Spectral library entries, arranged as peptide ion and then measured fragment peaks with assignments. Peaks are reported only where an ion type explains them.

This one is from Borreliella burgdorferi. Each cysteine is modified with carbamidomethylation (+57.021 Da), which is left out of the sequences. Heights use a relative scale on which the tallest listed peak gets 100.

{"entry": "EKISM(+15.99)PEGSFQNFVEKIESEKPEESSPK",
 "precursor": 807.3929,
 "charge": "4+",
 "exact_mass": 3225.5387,
 "ms2": {"120.081": [48, "immonium F"], "129.102": [85, "y1-H2O"], "147.113": [10, "y1"], "199.108": [11, "internal-PE-CO"], "227.103": [17, "internal-PE"], "235.075": [8, "internal-SM(+15.99)"], "240.135": [62, "b2-H2O"], "244.166": [37, "y2"], "258.145": [15, "b2"], "284.125": [10, "internal-PEG"], "331.198": [7, "y3"], "353.219": [13, "b3-H2O"], "371.230": [30, "b3"], "387.188": [21, "y7++"], "418.231": [13, "y4"], "440.251": [7, "b4-H2O"], "541.299": [15, "b5-CH4SO"], "547.273": [11, "y5"], "587.290": [17, "b5-H2O"], "605.299": [18, "b5"], "646.284": [8, "internal-PEGSFQ"], "676.318": [6, "y6"], "680.337": [12, "y12++"], "744.384": [12, "y13++"], "773.369": [100, "y7"], "803.140": [9, "parent-NH3++++"], "803.391": [8, "parent-NH3++++ 13C"], "803.641": [11, "parent-NH3++++ 13C2"], "858.440": [28, "y15++"], "858.941": [35, "y15++ 13C"], "874.758": [25, "y23+++"], "875.093": [45, "y23+++ 13C"], "901.463": [15, "y8"], "931.973": [14, "y16++"], "932.474": [21, "y16++ 13C"], "957.436": [16, "b9-H2O"], "975.449": [13, "b9"], "980.484": [9, "y17-NH3++"], "988.995": [33, "y17++"], "1030.506": [12, "y9"], "1044.514": [17, "y18-NH3++"], "1053.024": [11, "y18++"], "1058.509": [8, "b10-CH4SO"], "1104.504": [8, "b10-H2O"], "1117.536": [37, "y10"], "1122.516": [14, "b10"], "1126.559": [9, "y19++"], "1170.075": [9, "y20++"], "1190.065": [9, "y21-NH3++"], "1198.582": [20, "y21++"], "1228.581": [7, "y11-H2O"], "1246.580": [43, "y11"], "1263.108": [8, "y22++"], "1311.630": [22, "y23++"], "1312.133": [40, "y23++ 13C"], "1359.662": [27, "y12"], "1487.756": [11, "y13"], "1616.795": [9, "y14"]}}
P(correct): 0.99

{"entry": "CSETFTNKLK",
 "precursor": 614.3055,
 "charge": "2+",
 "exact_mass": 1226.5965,
 "ms2": {"86.097": [11, "immonium L/I"], "102.055": [16, "immonium E"], "120.081": [17, "immonium F"], "129.102": [71, "y1-H2O"], "130.087": [27, "y1-NH3"], "133.043": [94, "a1"], "147.113": [42, "y1"], "216.098": [10, "internal-TN"], "217.082": [10, "internal-SE"], "220.075": [100, "a2"], "221.129": [17, "internal-TF-CO"], "230.060": [33, "b2-H2O"], "243.146": [38, "internal-NK"], "248.070": [66, "b2"], "249.124": [14, "internal-TF"], "260.197": [31, "y2"], "318.130": [8, "internal-SET"], "344.194": [23, "internal-TNK"], "356.231": [9, "internal-NKL"], "359.103": [57, "b3-H2O"], "377.113": [43, "b3"], "388.293": [26, "y3"], "457.278": [18, "internal-TNKL"], "460.151": [21, "b4-H2O"], "478.162": [15, "b4"], "485.310": [10, "y4-NH3"], "491.263": [11, "internal-FTNK"], "502.336": [28, "y4"], "603.384": [63, "y5"], "605.302": [8, "parent-H2O++"], "605.800": [13, "parent-NH3++"], "607.219": [8, "b5-H2O"], "750.453": [62, "y6"], "851.500": [85, "y7"], "962.532": [18, "y8-H2O"], "980.543": [64, "y8"], "1049.564": [8, "y9-H2O"], "1050.558": [9, "y9-NH3"], "1067.575": [38, "y9"]}}
P(correct): 0.99

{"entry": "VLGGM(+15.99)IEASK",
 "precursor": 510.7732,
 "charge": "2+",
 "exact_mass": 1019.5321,
 "ms2": {"84.045": [7, "immonium E-H2O"], "84.081": [21, "immonium K-NH3"], "86.097": [100, "immonium L/I"], "102.055": [6, "immonium E"], "129.102": [37, "y1-H2O"], "130.087": [14, "y1-NH3"], "147.113": [18, "y1"], "185.165": [82, "a2"], "213.160": [20, "b2"], "216.135": [4, "y2-H2O"], "234.145": [6, "y2"], "262.086": [10, "internal-GGM(+15.99)"], "305.183": [13, "y3"], "434.226": [12, "y4"], "461.242": [9, "y9++"], "547.310": [6, "y5"], "687.368": [4, "y7-CH4SO"], "694.343": [4, "y6"], "744.390": [68, "y8-CH4SO"], "751.368": [9, "y7"], "808.389": [96, "y8"], "857.473": [10, "y9-CH4SO"], "921.472": [13, "y9"]}}
P(correct): 0.99